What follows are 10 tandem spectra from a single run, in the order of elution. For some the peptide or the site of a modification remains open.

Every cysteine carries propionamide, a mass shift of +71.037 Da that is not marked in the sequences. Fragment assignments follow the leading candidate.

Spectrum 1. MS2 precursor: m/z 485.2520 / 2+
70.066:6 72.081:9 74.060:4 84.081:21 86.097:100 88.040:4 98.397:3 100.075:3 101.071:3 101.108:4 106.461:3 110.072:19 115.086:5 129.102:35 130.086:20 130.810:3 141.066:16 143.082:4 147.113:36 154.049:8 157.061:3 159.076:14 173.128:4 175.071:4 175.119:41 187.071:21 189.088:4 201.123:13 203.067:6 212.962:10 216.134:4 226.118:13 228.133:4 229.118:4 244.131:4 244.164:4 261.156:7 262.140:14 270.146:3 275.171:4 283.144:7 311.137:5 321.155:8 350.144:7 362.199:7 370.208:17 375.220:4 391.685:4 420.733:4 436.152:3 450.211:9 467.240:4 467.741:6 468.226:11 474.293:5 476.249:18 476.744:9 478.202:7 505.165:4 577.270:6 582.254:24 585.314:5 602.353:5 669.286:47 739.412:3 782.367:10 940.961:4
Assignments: 147.113 is y1 | 262.140 is y2 | 375.220 is y3 | 474.293 is y4 | 602.353 is y5 | 739.412 is y6 | 370.208 is y6^2+ | 420.733 is y7^2+ | 129.102 is y1-H2O | 130.086 is y1-NH3 | 244.131 is y2-H2O | 350.144 is b3-H2O | 478.202 is b4-H2O | 577.270 is b5-H2O | 476.249 is precursor-H2O^2+ | 476.744 is precursor-NH3^2+ | 201.123 is int. LD-CO | 228.133 is int. QV | 229.118 is int. LD | 72.081 is imm. V | 74.060 is imm. T | 84.081 is imm. K-NH3 | 86.097 is imm. L/I | 88.040 is imm. D | 101.071 is imm. Q | 101.108 is imm. K | 110.072 is imm. H
Best match: ETHQVLDK
ID confidence: firm

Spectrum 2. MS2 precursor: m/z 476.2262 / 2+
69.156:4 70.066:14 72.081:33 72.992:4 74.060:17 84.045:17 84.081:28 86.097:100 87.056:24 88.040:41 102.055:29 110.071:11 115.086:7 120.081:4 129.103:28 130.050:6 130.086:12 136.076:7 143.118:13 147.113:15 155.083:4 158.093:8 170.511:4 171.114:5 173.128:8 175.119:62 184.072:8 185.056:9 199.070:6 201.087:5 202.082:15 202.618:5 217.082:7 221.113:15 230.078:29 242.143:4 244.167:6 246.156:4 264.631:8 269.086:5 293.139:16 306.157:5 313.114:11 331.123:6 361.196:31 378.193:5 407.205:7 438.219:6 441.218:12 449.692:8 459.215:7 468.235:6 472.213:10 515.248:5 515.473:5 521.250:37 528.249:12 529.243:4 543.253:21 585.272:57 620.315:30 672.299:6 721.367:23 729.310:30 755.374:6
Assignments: no ion series assigned
Best match: not identified
A peptide near this m/z would explain some peaks: DREAAEGLGSHER/3 at m/z 476.23, with 175.119 is y1 | 441.218 is y3 | 472.213 is b4 | 528.249 is y4 | 543.253 is b5 | 585.272 is y5 | 672.299 is b6 | 755.374 is y7

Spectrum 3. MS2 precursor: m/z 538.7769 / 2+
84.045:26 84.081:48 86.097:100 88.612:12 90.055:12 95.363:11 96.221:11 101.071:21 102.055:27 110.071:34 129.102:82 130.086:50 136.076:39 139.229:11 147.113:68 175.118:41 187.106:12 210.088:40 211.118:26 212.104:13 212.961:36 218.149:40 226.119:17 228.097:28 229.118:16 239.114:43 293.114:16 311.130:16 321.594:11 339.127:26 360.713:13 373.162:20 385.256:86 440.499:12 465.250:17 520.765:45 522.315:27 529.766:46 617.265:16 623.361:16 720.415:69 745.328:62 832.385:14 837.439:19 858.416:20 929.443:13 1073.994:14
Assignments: no ion series assigned
Best match: no confident match

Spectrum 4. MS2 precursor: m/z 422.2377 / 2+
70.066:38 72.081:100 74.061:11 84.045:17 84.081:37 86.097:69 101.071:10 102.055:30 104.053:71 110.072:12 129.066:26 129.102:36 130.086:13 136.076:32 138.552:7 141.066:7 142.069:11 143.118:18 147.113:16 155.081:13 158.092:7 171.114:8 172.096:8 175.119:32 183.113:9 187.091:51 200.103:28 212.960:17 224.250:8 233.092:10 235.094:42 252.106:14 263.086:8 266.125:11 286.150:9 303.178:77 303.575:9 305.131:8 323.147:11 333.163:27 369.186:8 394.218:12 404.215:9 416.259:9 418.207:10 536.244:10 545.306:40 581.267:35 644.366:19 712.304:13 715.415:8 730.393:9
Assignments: 175.119 is y1 | 416.259 is y3 | 545.306 is y4 | 644.366 is y5 | 715.415 is y6 | 129.066 is b2 | 200.103 is b3 | 158.092 is y1-NH3 | 101.071 is a2 | 72.081 is imm. V | 84.045 is imm. E-H2O | 86.097 is imm. L/I | 102.055 is imm. E
Best match: AGAVEQLR
ID confidence: tentative
Close rivals: QAVELQR (speculative)

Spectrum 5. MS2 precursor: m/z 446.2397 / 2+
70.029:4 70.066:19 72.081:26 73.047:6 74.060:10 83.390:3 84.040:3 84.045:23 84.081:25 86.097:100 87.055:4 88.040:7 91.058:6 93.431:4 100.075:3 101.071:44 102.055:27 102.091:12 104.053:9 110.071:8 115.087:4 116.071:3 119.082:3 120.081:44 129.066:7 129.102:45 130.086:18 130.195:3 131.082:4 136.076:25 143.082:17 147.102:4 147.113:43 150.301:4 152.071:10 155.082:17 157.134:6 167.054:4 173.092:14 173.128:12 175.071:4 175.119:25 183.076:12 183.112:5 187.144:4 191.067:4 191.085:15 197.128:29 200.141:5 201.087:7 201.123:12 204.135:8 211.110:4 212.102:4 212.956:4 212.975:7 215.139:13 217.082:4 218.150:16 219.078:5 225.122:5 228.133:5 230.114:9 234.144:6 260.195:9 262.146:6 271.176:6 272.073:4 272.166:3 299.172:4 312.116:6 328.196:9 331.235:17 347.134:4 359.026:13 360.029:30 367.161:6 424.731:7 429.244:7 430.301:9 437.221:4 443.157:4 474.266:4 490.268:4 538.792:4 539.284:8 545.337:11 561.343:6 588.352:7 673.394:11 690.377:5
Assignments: 147.113 is y1 | 218.150 is y2 | 331.235 is y3 | 430.301 is y4 | 561.343 is y5 | 690.377 is y6 | 201.087 is b2 | 129.102 is y1-H2O | 130.086 is y1-NH3 | 200.141 is y2-H2O | 201.123 is y2-NH3 | 183.076 is b2-H2O | 312.116 is b3-H2O | 443.157 is b4-H2O | 102.055 is a1 | 173.092 is a2 | 437.221 is precursor-NH3^2+ | 72.081 is imm. V | 84.045 is imm. E-H2O | 84.081 is imm. K-NH3 | 86.097 is imm. L/I | 104.053 is imm. M
Best match: EAEMVLAK as its M+1 isotope
ID confidence: good

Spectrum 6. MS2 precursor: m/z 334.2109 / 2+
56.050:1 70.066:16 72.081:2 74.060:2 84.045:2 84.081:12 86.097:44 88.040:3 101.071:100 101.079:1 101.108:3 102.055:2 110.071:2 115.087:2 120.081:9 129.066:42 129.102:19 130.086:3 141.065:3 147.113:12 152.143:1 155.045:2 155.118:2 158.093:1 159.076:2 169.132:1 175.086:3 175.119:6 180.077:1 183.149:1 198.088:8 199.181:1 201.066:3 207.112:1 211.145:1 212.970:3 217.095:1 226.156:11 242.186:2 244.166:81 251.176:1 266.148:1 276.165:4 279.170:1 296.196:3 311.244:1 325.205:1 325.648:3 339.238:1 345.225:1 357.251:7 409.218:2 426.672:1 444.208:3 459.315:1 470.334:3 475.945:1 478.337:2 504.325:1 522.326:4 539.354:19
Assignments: no ion series assigned
Best match: no peptide assigned

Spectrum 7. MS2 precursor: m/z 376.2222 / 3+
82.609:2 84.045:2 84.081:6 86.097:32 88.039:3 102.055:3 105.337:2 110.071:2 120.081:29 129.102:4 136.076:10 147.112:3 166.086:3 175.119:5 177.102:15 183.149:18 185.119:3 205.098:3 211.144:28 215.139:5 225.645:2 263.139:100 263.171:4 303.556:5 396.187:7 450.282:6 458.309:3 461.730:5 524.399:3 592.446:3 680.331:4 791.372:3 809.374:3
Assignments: no ion series assigned
Best match: unidentified

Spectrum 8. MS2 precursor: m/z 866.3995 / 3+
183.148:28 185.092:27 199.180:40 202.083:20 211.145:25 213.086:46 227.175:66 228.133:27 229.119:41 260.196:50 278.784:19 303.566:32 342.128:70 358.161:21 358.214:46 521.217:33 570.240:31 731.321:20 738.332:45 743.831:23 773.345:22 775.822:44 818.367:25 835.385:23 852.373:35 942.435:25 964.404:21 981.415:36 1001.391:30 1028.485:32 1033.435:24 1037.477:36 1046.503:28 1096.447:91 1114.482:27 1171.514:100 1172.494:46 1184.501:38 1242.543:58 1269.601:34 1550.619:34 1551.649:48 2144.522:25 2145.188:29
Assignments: no ion series assigned
Best match: no confident match

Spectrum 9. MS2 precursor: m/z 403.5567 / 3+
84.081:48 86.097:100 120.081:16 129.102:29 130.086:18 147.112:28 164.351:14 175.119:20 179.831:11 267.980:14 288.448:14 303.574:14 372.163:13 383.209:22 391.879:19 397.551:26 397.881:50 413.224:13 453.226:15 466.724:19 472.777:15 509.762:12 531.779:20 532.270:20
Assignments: no ion series assigned
Best match: none found

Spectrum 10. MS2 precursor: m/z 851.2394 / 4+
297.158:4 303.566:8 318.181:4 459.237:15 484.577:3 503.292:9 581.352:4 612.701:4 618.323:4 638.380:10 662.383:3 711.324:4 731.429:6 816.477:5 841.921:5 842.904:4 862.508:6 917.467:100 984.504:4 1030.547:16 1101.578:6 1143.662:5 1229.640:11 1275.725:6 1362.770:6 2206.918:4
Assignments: no ion series assigned
Best match: unidentified
A peptide near this m/z would explain some peaks: GIFPPPLEKPTLAVIGLVQSLGAAIPTTDLQSR/4 at m/z 850.73, with 318.181 is b3 | 503.292 is y4 | 618.323 is y5 | 917.467 is y8 | 1030.547 is y9

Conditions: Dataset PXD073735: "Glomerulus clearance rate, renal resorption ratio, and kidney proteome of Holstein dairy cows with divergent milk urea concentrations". The sample was sourced from Bos taurus. Digestion protease: trypsin. Instrument used: Q Exactive HF.